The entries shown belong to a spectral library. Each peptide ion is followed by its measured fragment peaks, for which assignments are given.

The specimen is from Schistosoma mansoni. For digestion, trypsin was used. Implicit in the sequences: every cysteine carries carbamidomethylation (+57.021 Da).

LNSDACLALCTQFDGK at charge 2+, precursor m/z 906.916
129.102	866	y1-H2O
130.086	563	y1-NH3
133.043	232	C(cam) immonium
136.076	778	?
143.081	226	?
147.112	433	y1
157.133	235	?
169.097	226	?
175.119	547	?
183.113	497	?
185.128	341	?
197.128	279	?
200.139	290	a2
201.124	382	?
202.082	330	?
204.134	461	y2
213.087	225	?
213.159	223	?
214.118	987	?
228.134	798	b2
230.114	235	?
240.098	229	?
242.149	196	?
254.149	218	?
258.108	301	?
268.165	234	?
282.181	208	?
284.196	211	?
285.155	206	?
299.206	290	?
317.108	249	internal NSD
317.166	303	?
319.162	469	y3
327.203	617	?
341.219	212	?
345.160	578	internal ACL
359.155	514	?
388.147	246	internal NSDA
390.145	226	internal CTQ
410.240	357	?
423.184	285	?
440.210	218	?
447.259	298	?
458.224	779	?
466.232	637	y4
512.278	267	?
543.333	233	?
547.218	337	?
577.264	301	y5-NH3
594.288	277	y5
631.323	244	?
643.379	984	?
695.334	726	y6
774.408	275	?
800.638	205	?
855.365	782	y7
968.451	820	y8
990.490	258	?
1039.480	999	y9
1091.551	399	?
1152.565	377	y10
1318.658	284	?
1360.615	333	?
1389.698	628	?
Est. probability: 99%

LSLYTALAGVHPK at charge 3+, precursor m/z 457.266
110.071	466	H immonium
120.081	246	?
129.102	217	y1-H2O
130.086	81	y1-NH3
136.076	999	Y immonium
145.097	53	internal TA-CO
147.113	145	y1
149.023	32	?
155.117	35	?
157.133	77	internal AL-CO
173.092	61	internal TA
173.128	389	a2
175.118	104	?
183.113	50	b2-H2O
183.149	129	?
185.128	63	internal AL
185.165	64	?
192.102	58	?
201.123	242	b2
211.144	33	?
226.155	61	y2-H2O
235.119	174	internal HP
237.124	56	internal YT-CO
244.165	321	y2
247.106	140	internal YT-H2O
249.159	272	internal LY-CO
265.117	62	internal YT
276.144	116	?
277.153	56	internal LY
294.155	213	internal GVH
296.196	72	b3-H2O
318.144	90	?
337.197	200	?
345.202	58	?
355.197	63	?
360.191	57	?
363.213	56	y3-H2O
365.193	274	internal AGVH
381.223	169	y3
429.212	42	?
444.243	45	?
447.221	59	?
450.281	71	?
478.276	87	?
500.246	50	?
504.281	33	?
518.255	57	?
521.319	39	?
529.220	39	?
537.314	296	y5
549.314	63	?
573.333	69	?
608.350	448	y6
628.287	55	?
631.349	56	b6-H2O
650.360	48	?
686.423	43	?
721.435	145	y7
747.395	52	?
790.423	91	?
792.473	108	y8
801.442	40	?
887.483	36	?
893.518	122	y9
Est. probability: 99%